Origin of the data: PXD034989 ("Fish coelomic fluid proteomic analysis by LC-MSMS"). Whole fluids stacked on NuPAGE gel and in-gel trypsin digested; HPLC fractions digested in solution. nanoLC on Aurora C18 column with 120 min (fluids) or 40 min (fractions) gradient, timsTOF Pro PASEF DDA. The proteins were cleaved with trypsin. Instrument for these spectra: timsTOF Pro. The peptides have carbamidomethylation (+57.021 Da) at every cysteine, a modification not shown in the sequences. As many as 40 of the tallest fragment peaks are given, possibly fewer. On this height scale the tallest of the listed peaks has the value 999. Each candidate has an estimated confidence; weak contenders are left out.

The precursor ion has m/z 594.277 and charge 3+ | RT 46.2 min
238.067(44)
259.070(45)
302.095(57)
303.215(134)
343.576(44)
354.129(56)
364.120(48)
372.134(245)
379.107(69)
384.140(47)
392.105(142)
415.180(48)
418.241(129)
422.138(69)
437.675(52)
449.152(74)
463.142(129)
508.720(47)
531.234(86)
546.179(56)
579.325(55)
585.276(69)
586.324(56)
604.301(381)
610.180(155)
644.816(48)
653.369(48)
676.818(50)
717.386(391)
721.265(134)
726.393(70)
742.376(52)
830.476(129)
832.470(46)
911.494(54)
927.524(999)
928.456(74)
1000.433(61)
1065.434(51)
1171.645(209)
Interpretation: ACCAM(+15.99)PFPIIADDKR (confidence 0.99)
Modifications: oxidation on M5
Monoisotopic mass: 1779.8106 Da
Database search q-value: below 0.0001
Residues the ladder does not order: A1-C3, P6-F7, A11-D12, K14-R15
Marked peaks:
238.067(44) none
259.070(45) none
302.095(57) int(ADD)
303.215(134) y2
343.576(44) none
354.129(56) none
364.120(48) none
372.134(245) none
379.107(69) int(CAM(+15.99))
384.140(47) none
392.105(142) b3
415.180(48) int(IADD)
418.241(129) y3
422.138(69) none
437.675(52) none
449.152(74) none
463.142(129) b4
508.720(47) none
531.234(86) none
546.179(56) b5-CH4SO
579.325(55) none
585.276(69) none
586.324(56) y10++
604.301(381) y5
610.180(155) b5
644.816(48) none
653.369(48) none
676.818(50) none
717.386(391) y6
721.265(134) none
726.393(70) none
742.376(52) none
830.476(129) y7
832.470(46) none
911.494(54) none
927.524(999) y8
928.456(74) none
1000.433(61) b9-CH4SO
1065.434(51) none
1171.645(209) y10